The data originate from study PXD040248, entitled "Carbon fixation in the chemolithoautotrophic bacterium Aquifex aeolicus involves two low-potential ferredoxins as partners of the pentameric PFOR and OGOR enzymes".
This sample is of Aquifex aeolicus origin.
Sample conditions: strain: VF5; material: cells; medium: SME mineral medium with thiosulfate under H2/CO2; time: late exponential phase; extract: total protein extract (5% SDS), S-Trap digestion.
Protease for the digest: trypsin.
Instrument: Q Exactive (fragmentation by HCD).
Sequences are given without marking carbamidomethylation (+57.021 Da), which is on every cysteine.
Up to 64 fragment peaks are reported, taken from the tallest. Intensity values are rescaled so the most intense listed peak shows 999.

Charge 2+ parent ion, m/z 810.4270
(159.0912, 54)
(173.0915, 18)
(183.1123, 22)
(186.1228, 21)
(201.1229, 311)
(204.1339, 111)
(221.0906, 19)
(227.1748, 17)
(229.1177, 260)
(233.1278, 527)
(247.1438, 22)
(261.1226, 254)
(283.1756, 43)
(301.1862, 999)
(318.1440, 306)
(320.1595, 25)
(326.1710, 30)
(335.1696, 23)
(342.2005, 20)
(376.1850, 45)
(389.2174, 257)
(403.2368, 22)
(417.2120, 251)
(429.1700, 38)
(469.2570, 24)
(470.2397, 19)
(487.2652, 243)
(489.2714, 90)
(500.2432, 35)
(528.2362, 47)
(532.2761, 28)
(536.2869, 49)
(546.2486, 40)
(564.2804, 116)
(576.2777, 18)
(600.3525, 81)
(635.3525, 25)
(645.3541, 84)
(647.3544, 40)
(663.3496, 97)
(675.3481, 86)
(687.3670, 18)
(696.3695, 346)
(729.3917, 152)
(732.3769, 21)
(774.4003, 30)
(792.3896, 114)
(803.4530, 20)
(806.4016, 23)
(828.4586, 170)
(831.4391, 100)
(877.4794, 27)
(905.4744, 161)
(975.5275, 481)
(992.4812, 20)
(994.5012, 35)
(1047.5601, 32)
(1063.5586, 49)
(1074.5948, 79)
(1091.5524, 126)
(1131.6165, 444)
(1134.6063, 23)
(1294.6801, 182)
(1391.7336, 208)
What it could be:
  VEPYGVFVELWPGK	0.99
Modified residues: none
Monoisotopic mass: 1618.8395 Da
Intensity explained: 81%
Bonds covered: 11 of 13
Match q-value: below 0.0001
From protein: Polyribonucleotide nucleotidyltransferase (pnp, O66593)
Position in protein: 633-646
Species: Aquifex aeolicus
Observed mass: 1618.839 Da
Fragment ions:
159.0912,imm(W)
186.1228,y2-H2O
201.1229,a2
204.1339,y2
221.0906,internal-YG
229.1177,b2
233.1278,internal-PY-CO
247.1438,internal-VF
261.1226,internal-PY
283.1756,y3-H2O
301.1862,y3
318.1440,internal-PYG
320.1595,internal-YGV
326.1710,b3
342.2005,internal-VEL
376.1850,internal-FVE
417.2120,internal-PYGV
469.2570,y4-H2O
470.2397,y4-NH3
487.2652,y4
489.2714,internal-FVEL
546.2486,b5
564.2804,internal-PYGVF
600.3525,y5
663.3496,internal-PYGVFV
687.3670,y12-H2O++
696.3695,y12++
729.3917,y6
792.3896,b7
828.4586,y7
975.5275,y8
1074.5948,y9
1131.6165,y10
1294.6801,y11
1391.7336,y12